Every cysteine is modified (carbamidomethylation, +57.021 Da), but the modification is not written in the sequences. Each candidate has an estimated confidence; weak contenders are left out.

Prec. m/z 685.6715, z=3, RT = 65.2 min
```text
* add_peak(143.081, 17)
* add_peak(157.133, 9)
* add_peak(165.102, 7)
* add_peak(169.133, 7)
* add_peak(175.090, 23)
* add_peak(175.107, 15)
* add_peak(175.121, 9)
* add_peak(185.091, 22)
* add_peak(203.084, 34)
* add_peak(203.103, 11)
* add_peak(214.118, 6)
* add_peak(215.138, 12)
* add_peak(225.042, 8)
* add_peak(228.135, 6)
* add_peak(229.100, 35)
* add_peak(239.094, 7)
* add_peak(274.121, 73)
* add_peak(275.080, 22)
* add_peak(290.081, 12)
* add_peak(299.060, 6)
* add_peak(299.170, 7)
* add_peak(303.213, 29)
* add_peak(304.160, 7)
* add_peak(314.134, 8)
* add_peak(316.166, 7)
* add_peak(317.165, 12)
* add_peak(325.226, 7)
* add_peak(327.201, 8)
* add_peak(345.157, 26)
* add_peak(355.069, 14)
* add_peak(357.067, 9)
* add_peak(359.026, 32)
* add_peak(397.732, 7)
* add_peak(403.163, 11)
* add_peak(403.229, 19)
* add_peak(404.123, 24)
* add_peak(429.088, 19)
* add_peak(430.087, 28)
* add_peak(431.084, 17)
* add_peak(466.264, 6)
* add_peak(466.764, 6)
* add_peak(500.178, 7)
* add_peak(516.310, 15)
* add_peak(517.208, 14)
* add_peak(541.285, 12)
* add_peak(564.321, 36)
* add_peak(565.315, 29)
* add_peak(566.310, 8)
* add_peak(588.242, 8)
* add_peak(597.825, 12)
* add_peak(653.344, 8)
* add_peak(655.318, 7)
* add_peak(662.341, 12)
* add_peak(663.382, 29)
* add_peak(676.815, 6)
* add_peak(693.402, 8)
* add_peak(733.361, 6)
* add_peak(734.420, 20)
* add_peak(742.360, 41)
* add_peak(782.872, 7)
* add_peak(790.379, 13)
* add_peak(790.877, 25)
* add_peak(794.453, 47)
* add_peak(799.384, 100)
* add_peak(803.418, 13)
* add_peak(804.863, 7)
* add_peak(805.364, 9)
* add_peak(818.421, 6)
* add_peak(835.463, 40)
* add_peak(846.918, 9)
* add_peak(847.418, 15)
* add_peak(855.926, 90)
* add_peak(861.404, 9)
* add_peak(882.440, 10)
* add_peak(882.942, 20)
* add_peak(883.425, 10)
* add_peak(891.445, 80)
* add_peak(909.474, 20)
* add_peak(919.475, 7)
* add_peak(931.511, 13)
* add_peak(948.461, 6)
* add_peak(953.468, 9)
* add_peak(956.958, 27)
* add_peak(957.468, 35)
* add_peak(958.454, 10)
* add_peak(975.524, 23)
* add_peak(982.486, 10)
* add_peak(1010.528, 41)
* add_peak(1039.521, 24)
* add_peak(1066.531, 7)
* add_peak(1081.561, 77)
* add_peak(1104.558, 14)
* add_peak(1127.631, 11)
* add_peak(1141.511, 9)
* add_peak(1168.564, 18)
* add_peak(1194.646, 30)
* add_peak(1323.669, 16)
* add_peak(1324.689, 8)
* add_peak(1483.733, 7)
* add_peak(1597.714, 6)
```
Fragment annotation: 303.213 -> y2 +RK | 565.315 -> y4 +FD | 693.402 -> y5 +K | 794.453 -> y6 +T | 397.732 -> y6^2+ | 909.474 -> y7 +D | 1010.528 -> y8 +T | 1081.561 -> y9 +A | 541.285 -> y9^2+ | 1194.646 -> y10 +I | 597.825 -> y10^2+ | 1323.669 -> y11 +E | 662.341 -> y11^2+ | 1483.733 -> y12 +C | 742.360 -> y12^2+ | 799.384 -> y13^2+ +N | 855.926 -> y14^2+ +L | 891.445 -> y15^2+ +A | 956.958 -> y16^2+ +M | 143.081 -> b2 +AA | 274.121 -> b3 +M | 345.157 -> b4 +A | 653.344 -> y11-H2O^2+ | 733.361 -> y12-H2O^2+ | 790.379 -> y13-H2O^2+ | 790.877 -> y13-NH3^2+ | 846.918 -> y14-H2O^2+ | 847.418 -> y14-NH3^2+ | 882.440 -> y15-H2O^2+ | 882.942 -> y15-NH3^2+ | 948.461 -> y16-NH3^2+ | 317.165 -> a4 | 175.090 -> int AM-CO | 203.084 -> int AM | 228.135 -> int LN | 275.080 -> int NC | 290.081 -> int CE | 299.170 -> int ALN | 316.166 -> int MAL | 403.163 -> int CEI | 404.123 -> int NCE | 517.208 -> int LNCE | 957.468 -> y16^2+ 13C
Call: AAMALNCEIATDTKFDRK (0.99)
Error: +0.1 ppm
Observed mass: 2053.993 Da

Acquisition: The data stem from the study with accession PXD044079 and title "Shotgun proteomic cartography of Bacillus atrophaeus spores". organism=Bacillus atrophaeus ATCC 9372. Cleaved with trypsin. Instrument | Q Exactive HF.